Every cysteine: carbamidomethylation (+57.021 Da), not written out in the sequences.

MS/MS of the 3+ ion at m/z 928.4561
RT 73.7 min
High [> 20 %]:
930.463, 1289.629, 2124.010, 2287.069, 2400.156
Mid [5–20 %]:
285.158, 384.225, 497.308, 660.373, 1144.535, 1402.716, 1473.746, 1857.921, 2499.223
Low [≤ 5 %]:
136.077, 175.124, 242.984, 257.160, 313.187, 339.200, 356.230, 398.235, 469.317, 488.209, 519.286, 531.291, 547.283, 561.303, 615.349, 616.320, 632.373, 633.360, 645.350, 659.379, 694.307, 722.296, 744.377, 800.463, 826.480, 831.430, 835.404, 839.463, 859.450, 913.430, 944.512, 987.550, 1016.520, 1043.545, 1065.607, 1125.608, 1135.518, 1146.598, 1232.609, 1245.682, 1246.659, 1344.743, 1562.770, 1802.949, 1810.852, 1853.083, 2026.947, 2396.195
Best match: AGGVVIYPTDSSYAIGCQIGDKGAVER
How sure: almost certain
Close rivals: n/a
Cleavages seen: 13 of 26 | Measured neutral mass: 2782.346 Da | Stretches of unproven order: A1-V4, T9-Y13, C17-Q18, G20-D21, G23-R27
What each peak is:
| m/z | ion |
|---|---|
| 136.077 | Y immonium |
| 257.160 | a4+ |
| 285.158 | b4+ |
| 313.187 | int(GGVV) |
| 356.230 | a5+ |
| 384.225 | b5+ |
| 469.317 | a6+ |
| 497.308 | b6+ |
| 531.291 | y5+ |
| 659.379 | y6+ |
| 660.373 | b7+ |
| 831.430 | y8+ |
| 944.512 | y9+ |
| 1135.518 | y21-NH3++ |
| 1232.609 | y11+ |
| 1289.629 | y12+ |
| 1402.716 | y13+ |
| 1473.746 | y14+ |
| 2026.947 | y19+ |
| 2124.010 | y20+ |
| 2287.069 | y21+ |
| 2400.156 | y22+ |
| 2499.223 | y23+ |

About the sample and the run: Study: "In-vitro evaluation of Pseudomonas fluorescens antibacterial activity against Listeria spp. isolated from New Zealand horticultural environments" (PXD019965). Material from Pseudomonas fluorescens was analysed. Conditions of this sample: material: cells; medium: BHI broth; time: 24 h growth; extract: whole-cell lysate, tryptic digest. Proteolysis was carried out with trypsin. Acquired on TripleTOF 6600.